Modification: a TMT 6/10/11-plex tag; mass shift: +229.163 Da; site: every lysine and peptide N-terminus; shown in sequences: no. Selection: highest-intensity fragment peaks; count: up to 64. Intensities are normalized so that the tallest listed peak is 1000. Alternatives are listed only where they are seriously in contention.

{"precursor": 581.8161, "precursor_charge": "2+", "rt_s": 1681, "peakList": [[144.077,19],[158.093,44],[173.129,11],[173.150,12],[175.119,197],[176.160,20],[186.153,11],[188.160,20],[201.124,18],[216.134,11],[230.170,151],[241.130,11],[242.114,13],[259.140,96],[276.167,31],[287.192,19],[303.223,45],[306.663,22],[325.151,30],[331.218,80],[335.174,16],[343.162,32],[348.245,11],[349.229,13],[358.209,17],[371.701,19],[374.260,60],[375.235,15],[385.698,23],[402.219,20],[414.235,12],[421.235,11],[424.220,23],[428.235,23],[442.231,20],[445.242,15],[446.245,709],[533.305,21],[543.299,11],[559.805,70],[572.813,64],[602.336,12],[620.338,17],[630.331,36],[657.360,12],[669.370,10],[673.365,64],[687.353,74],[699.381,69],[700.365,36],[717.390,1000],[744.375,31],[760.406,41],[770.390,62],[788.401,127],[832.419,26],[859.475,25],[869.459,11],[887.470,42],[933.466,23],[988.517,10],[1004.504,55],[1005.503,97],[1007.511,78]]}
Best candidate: TDPSGTVTR, probability 0.99
Modifications: only the fixed ones
Chemical formula: C45[13C]4H84N13[15N]O18
Calculated mass: 1161.6193 Da
Cleavages seen: 8 of 8
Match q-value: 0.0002
Precursor neutral mass: 1161.618 Da
Stretches of unproven order: none
Peak annotations:
175.119 → y1+ +R
276.167 → y2+ +T
375.235 → y3+ +V
533.305 → y5+ +GT
620.338 → y6+ +S
717.390 → y7+ +P
832.419 → y8+ +D
331.218 → b1+ +T
446.245 → b2+ +D
543.299 → b3+ +P
630.331 → b4+ +S
687.353 → b5+ +G
788.401 → b6+ +T
887.470 → b7+ +V
988.517 → b8+ +T
158.093 → y1-NH3+
259.140 → y2-NH3+
358.209 → y3-NH3+
699.381 → y7-H2O+
700.365 → y7-NH3+
428.235 → b2-H2O+
770.390 → b6-H2O+
869.459 → b7-H2O+
303.223 → a1+
602.336 → a4+
760.406 → a6+
859.475 → a7+
572.813 → precursor-H2O++
173.129 → TV-CO internal
201.124 → TV internal
242.114 → PSG internal
343.162 → PSGT internal
442.231 → PSGTV internal
230.170 → tag ion

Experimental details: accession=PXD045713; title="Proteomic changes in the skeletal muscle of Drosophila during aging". Origin (species): Drosophila melanogaster. Sample conditions: run type: fraction series; strain: w1118; material: thorax (skeletal muscle), male; mixed conditions: age 1 week and 8 weeks; fraction: 2. Protease for the digest: trypsin. The mass spectrometer used was Orbitrap Fusion, with HCD as the fragmentation method.